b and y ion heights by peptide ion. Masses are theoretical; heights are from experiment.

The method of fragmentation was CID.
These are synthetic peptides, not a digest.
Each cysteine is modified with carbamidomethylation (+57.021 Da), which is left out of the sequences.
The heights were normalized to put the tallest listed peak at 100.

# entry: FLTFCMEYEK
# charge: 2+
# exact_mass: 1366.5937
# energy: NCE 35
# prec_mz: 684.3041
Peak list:
261.160	18% [b2]
276.155	2% [y2]
350.155	1% [y5++]
362.207	11% [b3]
430.170	2% [y6++]
439.219	15% [y3]
509.276	3% [b4]
554.228	17% [y8++]
568.261	8% [y4]
610.770	7% [y9++]
669.307	7% [b5]
699.302	11% [y5]
800.347	3% [b6]
859.332	33% [y6]
929.390	8% [b7]
1006.401	36% [y7]
1092.453	3% [b8]
1107.448	100% [y8]
1220.533	2% [y9]
1221.495	8% [b9]

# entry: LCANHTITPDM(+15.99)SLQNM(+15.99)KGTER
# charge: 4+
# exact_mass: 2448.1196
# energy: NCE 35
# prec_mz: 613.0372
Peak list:
197.447	1% [y5+++]
203.108	1% [y3++]
274.122	5% [b2]
284.473	1% [y7+++]
295.666	1% [y5++]
298.634	1% [b5++]
304.162	1% [y2]
327.159	1% [y8+++]
345.159	1% [b3]
349.158	3% [b6++]
369.184	1% [y6++]
393.864	1% [y10+++]
405.700	2% [b7++]
426.206	1% [y7++]
442.876	3% [y11+++]
456.224	11% [b8++]
459.202	1% [b4]
462.231	1% [y4]
490.235	2% [y8++]
504.750	1% [b9++]
513.569	100% [y13+++]
546.777	1% [y9++]
547.252	19% [y14+++]
562.264	2% [b10++]
590.293	7% [y10++]
590.326	7% [y5]
596.261	4% [b5]
663.306	1% [b17+++]
663.811	8% [y11++]
679.297	2% [b12++]
697.309	4% [b6]
702.330	5% [y18+++]
715.996	1% [b19+++]
721.324	7% [y12++]
735.839	1% [b13++]
737.361	1% [y6]
769.851	65% [y13++]
779.352	6% [y20+++]
810.393	8% [b7]
820.374	21% [y14++]
851.404	1% [y7]
876.916	4% [y15++]
911.440	20% [b8]
927.440	2% [y16++]
930.408	1% [b16++]
979.463	1% [y8]
994.455	1% [b17++]
995.970	1% [y17++]
1008.493	1% [b9]
1088.510	1% [y19++]
1123.520	1% [b10]

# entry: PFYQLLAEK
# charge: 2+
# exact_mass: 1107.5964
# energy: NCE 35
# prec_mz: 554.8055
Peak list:
245.128	22% [b2]
276.155	3% [y2]
347.193	14% [y3]
351.213	1% [y6++]
408.192	8% [b3]
432.745	1% [y7++]
460.277	12% [y4]
506.279	1% [y8++]
536.250	7% [b4]
573.361	12% [y5]
649.334	9% [b5]
701.419	18% [y6]
762.419	12% [b6]
833.456	4% [b7]
864.483	100% [y7]
962.498	7% [b8]
1011.551	20% [y8]

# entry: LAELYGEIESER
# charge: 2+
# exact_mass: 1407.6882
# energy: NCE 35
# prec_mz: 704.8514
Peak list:
304.162	3% [y2]
314.171	16% [b3]
391.194	20% [y3]
410.196	1% [y7++]
427.255	17% [b4]
491.727	3% [y8++]
520.236	24% [y4]
548.269	1% [y9++]
590.318	34% [b5]
612.791	16% [y10++]
633.320	21% [y5]
647.340	8% [b6]
648.309	4% [y11++]
762.363	15% [y6]
776.383	13% [b7]
819.384	100% [y7]
889.467	16% [b8]
982.448	71% [y8]
1018.509	16% [b9]
1095.532	20% [y9]
1105.541	3% [b10]
1224.574	8% [y10]
1234.584	2% [b11]
1295.611	1% [y11]

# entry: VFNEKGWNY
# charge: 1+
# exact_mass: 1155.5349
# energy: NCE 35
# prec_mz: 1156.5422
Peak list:
361.187	4% [b3]
482.203	1% [y3]
490.230	25% [b4]
539.225	1% [y4]
618.325	19% [b5]
667.320	36% [y5]
675.346	29% [b6]
796.362	12% [y6]
861.425	100% [b7]
910.405	25% [y7]
975.468	67% [b8]
1057.474	5% [y8]

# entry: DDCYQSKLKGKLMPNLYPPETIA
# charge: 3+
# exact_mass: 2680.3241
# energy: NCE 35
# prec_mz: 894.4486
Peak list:
304.187	1% [y3]
391.092	1% [b3]
433.229	1% [y4]
449.174	1% [b7++]
530.282	1% [y5]
554.155	1% [b4]
569.763	1% [b9++]
598.274	1% [b10++]
627.335	26% [y6]
662.322	1% [b11++]
682.214	2% [b5]
718.864	2% [b12++]
769.246	2% [b6]
772.413	1% [y14++]
784.384	14% [b13++]
790.398	3% [y7]
832.910	2% [b14++]
836.461	2% [y15++]
897.341	1% [b7]
903.482	1% [y8]
946.474	10% [b16++]
957.050	1% [y17++]
1000.566	1% [y18++]
1010.425	2% [b8]
1017.525	1% [y9]
1028.005	100% [b17++]
1076.532	5% [b18++]
1114.578	5% [y10]
1125.058	1% [b19++]
1138.520	1% [b9]
1146.127	1% [y20++]
1189.580	12% [b20++]
1195.541	1% [b10]
1240.103	26% [b21++]
1245.618	1% [y11]
1283.656	1% [y22++]
1296.646	1% [b22++]
1323.636	1% [b11]
1358.702	1% [y12]
1436.720	1% [b12]
1486.797	1% [y13]
1543.819	1% [y14]
1567.761	1% [b13]
1664.813	1% [b14]
1671.914	1% [y15]

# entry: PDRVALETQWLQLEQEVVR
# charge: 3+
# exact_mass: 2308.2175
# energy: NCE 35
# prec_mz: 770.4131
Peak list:
234.632	1% [b4++]
251.653	1% [y4++]
270.150	1% [b5++]
274.187	16% [y2]
326.692	1% [b6++]
369.188	8% [b3]
373.256	15% [y3]
380.203	1% [y6++]
391.214	2% [b7++]
436.745	3% [y7++]
441.738	3% [b8++]
468.257	7% [b4]
502.298	28% [y4]
505.767	16% [b9++]
539.294	12% [b5]
557.317	15% [y9++]
630.357	45% [y5]
650.356	10% [y10++]
652.378	18% [b6]
655.349	44% [b11++]
714.386	3% [y11++]
719.378	43% [b12++]
759.400	84% [y6]
764.910	1% [y12++]
781.420	29% [b7]
872.484	81% [y7]
882.468	12% [b8]
885.973	3% [y14++]
904.471	16% [b15++]
921.491	1% [y15++]
1000.542	100% [y8]
1010.527	44% [b9]
1049.076	2% [y17++]
1106.590	1% [y18++]
1113.626	34% [y9]
1196.606	17% [b10]
1299.706	12% [y10]
1309.690	18% [b11]
1427.764	1% [y11]
1437.749	3% [b12]
1550.833	1% [b13]
1657.854	1% [y13]
1679.875	1% [b14]
1770.938	1% [y14]
1807.934	1% [b15]

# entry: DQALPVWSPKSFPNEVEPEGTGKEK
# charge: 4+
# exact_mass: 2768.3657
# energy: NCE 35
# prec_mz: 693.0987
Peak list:
207.118	1% [y6+++]
231.140	1% [y4++]
244.093	85% [b2]
250.133	1% [y7+++]
276.155	1% [y2]
282.484	1% [y8+++]
310.174	1% [y6++]
315.130	100% [b3]
325.498	1% [y9+++]
374.695	1% [y7++]
401.535	4% [y11+++]
404.250	1% [y3]
423.222	29% [y8++]
428.214	47% [b4]
439.549	1% [y12+++]
461.272	2% [y4]
471.900	3% [y13+++]
487.743	4% [y9++]
520.923	1% [y14+++]
525.267	1% [b5]
537.277	8% [y10++]
562.320	1% [y5]
592.632	2% [y16+++]
619.341	7% [y6]
624.335	3% [b6]
624.983	9% [y17+++]
653.993	38% [y18+++]
678.851	5% [b12++]
707.346	7% [y13++]
716.020	17% [y19+++]
727.377	3% [b13++]
748.384	2% [y7]
780.881	6% [y14++]
784.399	7% [b14++]
810.414	3% [b7]
819.088	9% [y22+++]
824.397	3% [y15++]
832.080	4% [b23+++]
845.436	48% [y8]
848.920	7% [b15++]
875.094	6% [b24+++]
885.454	2% [y24+++]
897.446	2% [b8]
898.454	2% [b16++]
936.971	9% [y17++]
962.976	7% [b17++]
974.479	12% [y9]
980.487	9% [y18++]
994.499	1% [b9]
1073.526	18% [y19++]
1073.547	18% [y10]
1155.058	1% [b21++]
1171.587	6% [y21++]
1183.569	1% [b22++]
1202.590	1% [y11]
1209.626	1% [b11]
1356.695	1% [b12]
1413.686	1% [y13]
1453.747	1% [b13]

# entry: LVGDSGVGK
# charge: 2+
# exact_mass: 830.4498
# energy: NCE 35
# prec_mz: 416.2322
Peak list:
147.113	1% [y1]
204.134	1% [y2]
213.160	29% [b2]
270.181	1% [b3]
303.203	1% [y3]
310.156	1% [y7++]
360.224	1% [y4]
385.208	1% [b4]
447.256	3% [y5]
472.240	1% [b5]
529.262	1% [b6]
562.283	1% [y6]
619.305	100% [y7]
628.330	1% [b7]
685.352	1% [b8]
718.373	4% [y8]

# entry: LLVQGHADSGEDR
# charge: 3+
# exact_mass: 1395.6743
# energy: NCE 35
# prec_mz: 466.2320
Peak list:
175.119	1% [y1]
210.098	1% [y3++]
227.175	8% [b2]
238.609	1% [y4++]
282.125	1% [y5++]
290.146	1% [y2]
324.695	1% [b6++]
326.244	1% [b3]
339.638	1% [y6++]
360.214	1% [b7++]
375.157	1% [y7++]
417.727	1% [b8++]
419.188	1% [y3]
443.686	1% [y8++]
454.302	2% [b4]
461.243	1% [b9++]
472.197	2% [y9++]
476.210	1% [y4]
489.754	1% [b10++]
511.324	1% [b5]
536.226	9% [y10++]
554.275	1% [b11++]
563.242	1% [y5]
585.760	100% [y11++]
611.789	1% [b12++]
642.302	8% [y12++]
648.383	1% [b6]
678.269	1% [y6]
719.420	1% [b7]
749.306	1% [y7]
834.447	1% [b8]
886.365	1% [y8]
921.479	1% [b9]
943.386	1% [y9]
978.500	1% [b10]
1071.445	1% [y10]